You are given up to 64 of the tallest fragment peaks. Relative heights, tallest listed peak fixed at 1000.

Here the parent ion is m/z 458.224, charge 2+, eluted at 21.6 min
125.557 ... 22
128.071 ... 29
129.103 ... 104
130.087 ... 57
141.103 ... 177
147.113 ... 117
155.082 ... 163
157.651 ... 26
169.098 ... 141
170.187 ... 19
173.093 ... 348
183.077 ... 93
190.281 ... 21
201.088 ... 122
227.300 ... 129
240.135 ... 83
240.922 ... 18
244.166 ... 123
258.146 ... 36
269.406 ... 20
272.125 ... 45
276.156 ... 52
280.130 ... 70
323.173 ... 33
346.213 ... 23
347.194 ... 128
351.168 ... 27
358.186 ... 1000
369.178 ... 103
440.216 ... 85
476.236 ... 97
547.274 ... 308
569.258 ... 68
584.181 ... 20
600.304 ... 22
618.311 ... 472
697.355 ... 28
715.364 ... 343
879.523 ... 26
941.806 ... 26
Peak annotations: y1 +K (147.113); y2 +E (276.156); y3 +A (347.194); y4 +E (476.236); y5 +A (547.274); y6 +A (618.311); y7 +P (715.364); y7++ (358.186); b2 +EA (201.088); b4 +PA (369.178); b5 +A (440.216); b6 +E (569.258); y1-H2O (129.103); y1-NH3 (130.087); y2-H2O (258.146); y6-H2O (600.304); y7-H2O (697.355); b2-H2O (183.077); b3-H2O (280.130); b4-H2O (351.168); a2 (173.093); int AP-CO (141.103); int AP (169.098); int APA (240.135); int AAE (272.125)
ID: EAPAAEAEK, 99%
Calculated mass: 914.4345 Da
Share of listed intensity explained: 86%
Bond coverage: 7 of 8
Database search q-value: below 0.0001
Neutral mass: 914.433 Da
Order not shown by the fragments: E1-A2

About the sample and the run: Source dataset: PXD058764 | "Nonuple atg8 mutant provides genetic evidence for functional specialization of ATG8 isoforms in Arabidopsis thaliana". Organism(s): Arabidopsis thaliana. The sample: strain: Col-0; material: seedlings, 7-day-old; extract: streptavidin pull-down of biotinylated proteins, on-bead trypsin digest. The peptides result from digestion with trypsin. Spectra were acquired by HCD fragmentation; the instrument was Orbitrap Exploris 480.